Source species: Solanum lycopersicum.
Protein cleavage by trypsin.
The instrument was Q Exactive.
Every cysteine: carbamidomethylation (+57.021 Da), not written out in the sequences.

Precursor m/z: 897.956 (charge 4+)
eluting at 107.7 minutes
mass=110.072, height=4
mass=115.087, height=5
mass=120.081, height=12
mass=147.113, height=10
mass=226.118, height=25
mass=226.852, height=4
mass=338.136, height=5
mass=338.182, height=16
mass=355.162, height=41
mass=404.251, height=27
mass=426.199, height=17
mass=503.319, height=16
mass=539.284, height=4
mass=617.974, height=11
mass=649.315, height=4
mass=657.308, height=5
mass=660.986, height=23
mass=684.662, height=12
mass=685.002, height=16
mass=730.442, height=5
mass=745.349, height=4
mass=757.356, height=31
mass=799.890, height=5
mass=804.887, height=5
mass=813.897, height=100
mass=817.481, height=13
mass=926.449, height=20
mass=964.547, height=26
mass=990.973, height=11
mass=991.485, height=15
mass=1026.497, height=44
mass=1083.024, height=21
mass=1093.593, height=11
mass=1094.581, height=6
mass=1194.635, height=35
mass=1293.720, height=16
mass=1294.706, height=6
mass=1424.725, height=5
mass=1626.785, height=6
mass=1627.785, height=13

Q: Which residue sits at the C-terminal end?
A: K, that is, lysine.

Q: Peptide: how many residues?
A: Residue count: 33.

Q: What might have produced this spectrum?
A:
- SIHPAPSEHQVNTDLPQEALMVTEFSNLVGSIK, 0.99

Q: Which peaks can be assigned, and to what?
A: [(110.07, "imm(H)"), (120.08, "imm(F)"), (147.11, "y1"), (226.12, "internal PQ"), (338.18, "b3"), (355.16, "internal PQE"), (404.25, "y4"), (426.20, "internal PQEA"), (503.32, "y5"), (539.28, "internal PQEAL"), (617.97, "b17(3+)"), (649.32, "b12(2+)"), (660.99, "b18(3+)"), (684.66, "b19(3+)"), (685.00, "b19(3+)+i"), (730.44, "y7"), (757.36, "b14(2+)"), (804.89, "b15-H2O(2+)"), (813.90, "b15(2+)"), (817.48, "y8"), (926.45, "b17(2+)"), (964.55, "y9"), (990.97, "b18(2+)"), (1026.50, "b19(2+)"), (1083.02, "b20(2+)"), (1093.59, "y10"), (1194.64, "y11"), (1293.72, "y12"), (1424.73, "y13"), (1626.79, "b15")]

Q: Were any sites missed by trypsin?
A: The peptide contains none.